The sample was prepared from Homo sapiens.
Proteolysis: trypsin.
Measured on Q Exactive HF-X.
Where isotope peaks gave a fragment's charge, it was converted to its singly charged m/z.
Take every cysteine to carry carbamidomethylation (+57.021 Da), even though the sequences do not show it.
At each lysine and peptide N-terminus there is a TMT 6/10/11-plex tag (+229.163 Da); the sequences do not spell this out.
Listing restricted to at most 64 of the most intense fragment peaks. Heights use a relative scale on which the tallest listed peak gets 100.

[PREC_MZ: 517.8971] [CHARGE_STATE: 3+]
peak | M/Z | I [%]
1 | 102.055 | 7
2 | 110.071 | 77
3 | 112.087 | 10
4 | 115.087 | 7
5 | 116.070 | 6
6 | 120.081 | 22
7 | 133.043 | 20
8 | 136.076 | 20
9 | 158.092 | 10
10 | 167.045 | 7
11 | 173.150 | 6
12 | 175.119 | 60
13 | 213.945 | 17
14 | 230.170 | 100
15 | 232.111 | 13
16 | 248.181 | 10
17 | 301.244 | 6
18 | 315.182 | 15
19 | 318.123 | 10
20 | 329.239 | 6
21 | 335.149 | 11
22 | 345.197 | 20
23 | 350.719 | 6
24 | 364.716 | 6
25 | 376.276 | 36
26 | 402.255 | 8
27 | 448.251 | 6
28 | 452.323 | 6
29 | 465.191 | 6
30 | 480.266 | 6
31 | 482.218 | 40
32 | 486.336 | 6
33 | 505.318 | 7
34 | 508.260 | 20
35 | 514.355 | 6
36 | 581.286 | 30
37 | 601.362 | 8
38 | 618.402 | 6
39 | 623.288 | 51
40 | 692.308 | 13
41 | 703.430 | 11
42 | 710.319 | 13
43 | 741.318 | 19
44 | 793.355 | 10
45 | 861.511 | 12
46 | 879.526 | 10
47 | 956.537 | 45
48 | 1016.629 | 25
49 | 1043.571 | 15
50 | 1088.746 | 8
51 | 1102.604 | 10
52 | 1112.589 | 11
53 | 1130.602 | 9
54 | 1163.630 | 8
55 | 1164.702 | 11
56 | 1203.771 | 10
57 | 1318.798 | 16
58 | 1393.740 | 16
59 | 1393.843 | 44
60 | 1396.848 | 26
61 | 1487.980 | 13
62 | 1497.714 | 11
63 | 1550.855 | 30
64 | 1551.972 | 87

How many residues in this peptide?
Number of residues: 10.

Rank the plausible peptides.
DYDSTCVFCR, probability 99%

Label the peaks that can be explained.
R-NH3 immonium 112.087 | F immonium 120.081 | C(cam) immonium 133.043 | Y immonium 136.076 | y1-NH3+ 158.092 | y1+ 175.119 | cleaved tag 230.170 | y2-NH3+ 318.123 | y2+ 335.149 | b1+ 345.197 | y3-NH3+ 465.191 | a2+ 480.266 | y3+ 482.218 | b2+ 508.260 | y4+ 581.286 | b3+ 623.288 | b4-H2O+ 692.308 | b4+ 710.319 | y5+ 741.318 | b5-H2O+ 793.355